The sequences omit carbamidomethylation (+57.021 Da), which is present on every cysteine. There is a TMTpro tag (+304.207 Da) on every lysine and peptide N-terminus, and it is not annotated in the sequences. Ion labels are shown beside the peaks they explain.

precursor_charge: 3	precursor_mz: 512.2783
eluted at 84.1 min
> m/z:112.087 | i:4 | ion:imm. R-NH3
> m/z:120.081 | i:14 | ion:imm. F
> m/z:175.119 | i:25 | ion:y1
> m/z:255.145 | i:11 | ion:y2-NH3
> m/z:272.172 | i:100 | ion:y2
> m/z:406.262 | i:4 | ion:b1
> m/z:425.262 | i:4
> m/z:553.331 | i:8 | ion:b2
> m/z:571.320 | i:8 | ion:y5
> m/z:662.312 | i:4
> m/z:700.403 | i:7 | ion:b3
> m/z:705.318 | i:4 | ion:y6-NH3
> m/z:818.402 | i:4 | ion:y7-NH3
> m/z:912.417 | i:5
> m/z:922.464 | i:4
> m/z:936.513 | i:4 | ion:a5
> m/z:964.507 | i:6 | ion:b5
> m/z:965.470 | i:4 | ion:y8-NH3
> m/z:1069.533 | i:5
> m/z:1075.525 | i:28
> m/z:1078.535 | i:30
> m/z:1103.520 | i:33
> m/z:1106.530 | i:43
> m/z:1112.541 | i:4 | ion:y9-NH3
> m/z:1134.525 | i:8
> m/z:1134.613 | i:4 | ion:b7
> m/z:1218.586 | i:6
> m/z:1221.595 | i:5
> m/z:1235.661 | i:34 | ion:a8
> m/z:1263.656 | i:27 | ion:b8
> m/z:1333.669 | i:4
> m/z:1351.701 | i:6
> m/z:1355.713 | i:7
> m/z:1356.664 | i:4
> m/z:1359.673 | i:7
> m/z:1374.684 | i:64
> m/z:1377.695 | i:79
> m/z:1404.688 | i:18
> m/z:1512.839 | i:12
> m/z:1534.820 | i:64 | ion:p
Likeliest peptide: TFFIEIGEPR + a sodium ion in place of a proton (+21.982 Da) (site open)
How sure: 0.90
Measured neutral mass: 1533.813 Da

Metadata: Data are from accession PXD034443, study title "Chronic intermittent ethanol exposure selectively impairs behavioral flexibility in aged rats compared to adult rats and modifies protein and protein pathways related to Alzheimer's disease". The sample was sourced from Rattus norvegicus. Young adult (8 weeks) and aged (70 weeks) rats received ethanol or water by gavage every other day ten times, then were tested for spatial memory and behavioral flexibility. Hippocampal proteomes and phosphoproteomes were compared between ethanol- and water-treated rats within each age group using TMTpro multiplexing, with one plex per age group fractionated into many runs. Recorded for this sample: material: hippocampus; time: aged (70 weeks old at start); tmt mix: ethanol gavage and water gavage rats; fraction: 8. Proteins were digested with trypsin. The mass spectrometer used for acquisition was Q Exactive HF.